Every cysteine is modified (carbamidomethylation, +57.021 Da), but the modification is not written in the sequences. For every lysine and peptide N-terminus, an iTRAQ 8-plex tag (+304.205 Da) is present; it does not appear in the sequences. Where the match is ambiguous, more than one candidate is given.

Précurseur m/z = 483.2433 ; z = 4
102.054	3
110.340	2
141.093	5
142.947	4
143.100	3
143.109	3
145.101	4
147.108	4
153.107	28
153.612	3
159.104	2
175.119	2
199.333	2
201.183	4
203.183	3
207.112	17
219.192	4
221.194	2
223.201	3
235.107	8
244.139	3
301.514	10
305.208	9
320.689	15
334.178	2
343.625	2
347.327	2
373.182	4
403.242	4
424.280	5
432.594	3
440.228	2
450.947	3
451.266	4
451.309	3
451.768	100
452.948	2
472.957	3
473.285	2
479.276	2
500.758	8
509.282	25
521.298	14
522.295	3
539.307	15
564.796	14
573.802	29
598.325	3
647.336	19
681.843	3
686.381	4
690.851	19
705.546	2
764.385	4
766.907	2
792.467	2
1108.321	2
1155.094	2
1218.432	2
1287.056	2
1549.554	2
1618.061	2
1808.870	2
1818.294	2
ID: FSFEDPKES[+79.9663]R (prob. 99%)
Monoisotopic mass: 1928.9495 Da
Intensity explained: 63%
Backbone bonds with an ion: 4 of 9
Fragment assignments: 102.054 = imm. E; 175.119 = y1; 207.112 = internal SF-28; 235.107 = internal SF; 244.139 = y2-98; 305.208 = whole tag; 334.178 = y5^3; 373.182 = y3-98; 403.242 = y4-98^2; 424.280 = a1; 451.768 = y5-98^2; 500.758 = y5^2; 509.282 = y6-98^2; 521.298 = b2-18; 522.295 = b2-18 isotope; 539.307 = b2; 573.802 = y7-98^2; 647.336 = y8-98^2; 686.381 = b3; 690.851 = y9-98^2

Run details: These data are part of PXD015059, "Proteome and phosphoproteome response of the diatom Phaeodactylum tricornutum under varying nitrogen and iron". Organism of origin: Phaeodactylum tricornutum. The diatom Phaeodactylum tricornutum was grown under varying iron levels over a diel cycle, or under short-term nitrogen changes with different nitrogen sources. The proteome and phosphoproteome were profiled with iTRAQ labelling to find phosphorylation changes tied to nutrient status. Conditions of this sample: material: cells; fraction: fraction 3. Acquired on LTQ Orbitrap Velos.